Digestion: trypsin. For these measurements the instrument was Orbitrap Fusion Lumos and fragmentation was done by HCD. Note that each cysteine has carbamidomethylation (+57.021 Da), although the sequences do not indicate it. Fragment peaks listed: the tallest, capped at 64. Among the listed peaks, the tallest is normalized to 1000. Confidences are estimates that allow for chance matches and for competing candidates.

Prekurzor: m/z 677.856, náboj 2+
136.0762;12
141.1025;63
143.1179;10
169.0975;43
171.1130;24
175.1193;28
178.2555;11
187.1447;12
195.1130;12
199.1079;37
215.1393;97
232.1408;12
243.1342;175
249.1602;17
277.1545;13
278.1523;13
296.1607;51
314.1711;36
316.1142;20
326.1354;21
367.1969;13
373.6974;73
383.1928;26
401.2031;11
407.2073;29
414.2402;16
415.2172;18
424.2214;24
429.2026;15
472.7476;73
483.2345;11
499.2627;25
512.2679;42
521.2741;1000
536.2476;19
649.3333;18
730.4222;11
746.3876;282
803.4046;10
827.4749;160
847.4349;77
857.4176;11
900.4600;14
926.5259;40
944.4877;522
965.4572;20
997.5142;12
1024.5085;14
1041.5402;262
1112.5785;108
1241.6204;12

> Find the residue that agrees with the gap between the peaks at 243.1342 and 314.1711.
Gap of 71.0369 observed, consistent with residue mass 71.0371 for alanine (A).

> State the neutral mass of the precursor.
1353.697 Da = 2 × (m/z − 1.00728).

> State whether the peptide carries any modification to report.
No, none.

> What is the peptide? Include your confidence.
  LEAPPTPLETMR (secure, 99%)

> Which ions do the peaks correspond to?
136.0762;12 unassigned
141.1025;63 int(AP-CO)
143.1179;10 unassigned
169.0975;43 int(AP)
171.1130;24 int(PT-CO)
175.1193;28 y1
178.2555;11 unassigned
187.1447;12 unassigned
195.1130;12 int(PP)
199.1079;37 int(PT)
215.1393;97 a2
232.1408;12 unassigned
243.1342;175 b2
249.1602;17 unassigned
277.1545;13 unassigned
278.1523;13 unassigned
296.1607;51 b3-H2O
314.1711;36 b3
316.1142;20 unassigned
326.1354;21 unassigned
367.1969;13 int(APPT)
373.6974;73 y6^2
383.1928;26 unassigned
401.2031;11 unassigned
407.2073;29 y3
414.2402;16 unassigned
415.2172;18 y7-H2O^2
424.2214;24 y7^2
429.2026;15 unassigned
472.7476;73 y8^2
483.2345;11 unassigned
499.2627;25 unassigned
512.2679;42 y9-H2O^2
521.2741;1000 y9^2
536.2476;19 y4
649.3333;18 y5
730.4222;11 unassigned
746.3876;282 y6
803.4046;10 unassigned
827.4749;160 unassigned
847.4349;77 y7
857.4176;11 unassigned
900.4600;14 unassigned
926.5259;40 unassigned
944.4877;522 y8
965.4572;20 unassigned
997.5142;12 unassigned
1024.5085;14 y9-NH3
1041.5402;262 y9
1112.5785;108 y10
1241.6204;12 y11

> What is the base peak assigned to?
m/z 521.2741 is assigned as y9^2, that is, the last 9 residues (PPTPLETMR), charge 2+.